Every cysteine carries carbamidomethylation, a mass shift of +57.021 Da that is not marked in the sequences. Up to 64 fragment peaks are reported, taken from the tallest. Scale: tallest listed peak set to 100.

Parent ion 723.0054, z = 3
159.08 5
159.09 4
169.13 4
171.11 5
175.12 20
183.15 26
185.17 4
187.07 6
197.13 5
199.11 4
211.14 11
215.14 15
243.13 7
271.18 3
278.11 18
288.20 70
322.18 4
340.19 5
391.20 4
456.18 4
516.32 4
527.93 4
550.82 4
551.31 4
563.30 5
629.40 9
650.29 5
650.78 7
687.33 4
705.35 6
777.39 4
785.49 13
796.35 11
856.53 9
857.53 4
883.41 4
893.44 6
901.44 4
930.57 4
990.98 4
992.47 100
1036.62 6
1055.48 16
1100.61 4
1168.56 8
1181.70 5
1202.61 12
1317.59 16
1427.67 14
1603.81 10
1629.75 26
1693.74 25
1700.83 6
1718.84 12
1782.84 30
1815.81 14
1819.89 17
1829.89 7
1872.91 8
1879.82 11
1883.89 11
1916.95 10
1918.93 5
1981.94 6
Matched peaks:
175.12	y1
288.20	y2
516.32	y4
629.40	y5
785.49	y7
856.53	y8
1100.61	y10
550.82	y10++
1782.84	y17
1883.89	y18
990.98	y19++
187.07	b2
1879.82	b19
271.18	y2-NH3
1036.62	y10-CH4SO
883.41	y17-NH3++
1819.89	y18-CH4SO
1916.95	y19-CH4SO
159.08	a2
Ranking: {"ADPTDSSQVGAPM[+15.9949]AGVLVELR with a calcium ion in place of two protons (+37.947 Da); the site is not settled": 0.90}
Protein match: Pyruvate carboxylase (SMACR_05967, A0A8S8ZUM7)
Species: Sordaria macrospora

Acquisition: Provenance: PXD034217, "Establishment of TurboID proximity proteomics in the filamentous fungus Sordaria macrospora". The sample analysed here came from Sordaria macrospora. Mycelium ground in liquid nitrogen, lysed, SDS-denatured; biotinylated proteins enriched on Strep-Tactin Sepharose, short SDS-PAGE, in-gel trypsin digest, C18 StageTips; nanoLC C18 50 cm, Q Exactive HF, HCD, label-free quantification (MaxQuant). Sample details: material: mycelium; medium: Sordaria Westergaard's medium with 50 nM biotin and 40 mg/L arginine; time: 4 days growth; treatment: biotin boost 10 µM, 30 min; extract: biotin affinity purification (Strep-Tactin). Cleavage enzyme: trypsin. The experiment used Q Exactive HF as its mass spectrometer. Fragment m/z values are singly charged equivalents where a charge could be assigned, and as recorded otherwise.